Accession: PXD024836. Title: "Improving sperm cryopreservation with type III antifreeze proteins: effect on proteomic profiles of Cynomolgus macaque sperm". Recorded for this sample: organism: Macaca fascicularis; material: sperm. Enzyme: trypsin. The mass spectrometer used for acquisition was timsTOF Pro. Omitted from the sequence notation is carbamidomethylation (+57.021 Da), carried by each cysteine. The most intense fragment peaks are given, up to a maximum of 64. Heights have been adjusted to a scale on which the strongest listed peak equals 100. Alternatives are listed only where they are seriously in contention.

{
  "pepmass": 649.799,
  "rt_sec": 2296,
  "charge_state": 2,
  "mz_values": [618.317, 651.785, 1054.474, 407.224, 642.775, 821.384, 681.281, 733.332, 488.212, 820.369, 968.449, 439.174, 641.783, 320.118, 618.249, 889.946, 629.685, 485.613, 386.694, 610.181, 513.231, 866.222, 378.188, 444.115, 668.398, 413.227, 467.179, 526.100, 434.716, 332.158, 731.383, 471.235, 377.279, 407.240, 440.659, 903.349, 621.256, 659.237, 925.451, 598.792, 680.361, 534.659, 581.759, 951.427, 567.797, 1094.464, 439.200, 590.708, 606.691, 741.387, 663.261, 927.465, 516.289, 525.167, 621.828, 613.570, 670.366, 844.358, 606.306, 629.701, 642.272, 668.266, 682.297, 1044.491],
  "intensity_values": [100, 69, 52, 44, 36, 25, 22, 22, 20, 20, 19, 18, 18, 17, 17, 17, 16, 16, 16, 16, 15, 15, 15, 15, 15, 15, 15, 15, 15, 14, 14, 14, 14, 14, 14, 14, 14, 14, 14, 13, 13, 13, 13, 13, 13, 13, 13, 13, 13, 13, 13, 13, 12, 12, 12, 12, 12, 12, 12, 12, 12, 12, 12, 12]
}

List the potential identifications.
{"PFSFSDPNPYK": 0.99}

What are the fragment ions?
y5 618.317, y9 1054.474, y3 407.224, b6 681.281, y7 820.369, b3 332.158